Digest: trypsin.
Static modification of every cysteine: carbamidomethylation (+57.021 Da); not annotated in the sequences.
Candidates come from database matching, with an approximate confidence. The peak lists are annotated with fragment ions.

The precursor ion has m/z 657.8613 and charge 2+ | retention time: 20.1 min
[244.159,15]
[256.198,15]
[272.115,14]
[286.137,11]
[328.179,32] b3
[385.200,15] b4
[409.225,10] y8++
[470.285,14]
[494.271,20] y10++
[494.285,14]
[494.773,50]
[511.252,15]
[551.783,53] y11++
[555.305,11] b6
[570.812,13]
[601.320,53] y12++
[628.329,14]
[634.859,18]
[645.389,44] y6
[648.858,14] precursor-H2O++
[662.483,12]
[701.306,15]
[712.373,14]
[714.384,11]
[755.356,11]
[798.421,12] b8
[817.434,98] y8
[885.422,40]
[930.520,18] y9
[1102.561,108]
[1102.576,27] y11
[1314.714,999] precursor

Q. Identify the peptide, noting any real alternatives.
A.
* IVDGLGDKDAIAK (99%)

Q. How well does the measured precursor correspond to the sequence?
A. Computed m/z 657.8668, giving -8.4 ppm error.

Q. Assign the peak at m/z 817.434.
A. The ion at m/z 817.434 is y8, corresponding to the last 8 residues (GDKDAIAK), charge 1+.

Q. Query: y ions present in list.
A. y6, y8, y9, y10, y11 and y12.

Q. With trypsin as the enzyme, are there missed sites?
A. No cut occurred after K8, so the count is 1.